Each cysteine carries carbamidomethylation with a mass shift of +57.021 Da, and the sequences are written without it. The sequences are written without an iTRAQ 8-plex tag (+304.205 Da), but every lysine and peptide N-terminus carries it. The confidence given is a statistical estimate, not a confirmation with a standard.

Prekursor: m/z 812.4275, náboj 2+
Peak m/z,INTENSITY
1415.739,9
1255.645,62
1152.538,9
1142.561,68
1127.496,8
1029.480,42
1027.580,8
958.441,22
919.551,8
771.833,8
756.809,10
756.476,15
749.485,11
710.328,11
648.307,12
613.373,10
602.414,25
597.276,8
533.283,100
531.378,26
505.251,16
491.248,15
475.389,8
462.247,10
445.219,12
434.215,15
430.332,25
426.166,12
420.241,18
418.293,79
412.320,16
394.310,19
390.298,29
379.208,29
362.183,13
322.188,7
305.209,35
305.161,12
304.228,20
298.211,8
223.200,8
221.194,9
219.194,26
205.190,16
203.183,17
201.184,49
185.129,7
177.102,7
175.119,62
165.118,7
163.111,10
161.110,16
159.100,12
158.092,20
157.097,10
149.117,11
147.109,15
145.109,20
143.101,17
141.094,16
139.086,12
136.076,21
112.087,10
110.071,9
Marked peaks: 112.087 -> imm(R-NH3), 136.076 -> imm(Y), 158.092 -> y1-NH3, 175.119 -> y1, 305.161 -> y2-NH3, 322.188 -> y2, 362.183 -> y3-NH3, 379.208 -> y3, 390.298 -> a1, 418.293 -> b1, 426.166 -> internal FYD, 462.247 -> y4-CH4SO, 531.378 -> b2, 533.283 -> y5-CH4SO, 597.276 -> y5, 602.414 -> b3, 648.307 -> y6-CH4SO, 749.485 -> b4, 958.441 -> y8-CH4SO, 1027.580 -> b6, 1029.480 -> y9-CH4SO, 1142.561 -> y10-CH4SO
Proposed peptides: {"ILAFYDAM(ox)GFR": "very strong, 99%"}
Molecular formula: C69[13C]7H114N17[15N]O19S | Calculated monoisotopic mass: 1622.8434 Da | Precursor error: -1.8 ppm | Share of listed intensity explained: 49% | Bond coverage: 8 of 10 | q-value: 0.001 | Protein match: 5'-3' exonuclease domain-containing protein (PTTT1_LOCUS648, A0A8J9SLR6) | Species: Phaeodactylum tricornutum

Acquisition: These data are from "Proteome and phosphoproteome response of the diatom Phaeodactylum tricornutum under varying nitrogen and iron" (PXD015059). Sample origin: Phaeodactylum tricornutum. Recorded for this sample: material: cells. Protein cleavage by trypsin. Instrument = LTQ Orbitrap Velos.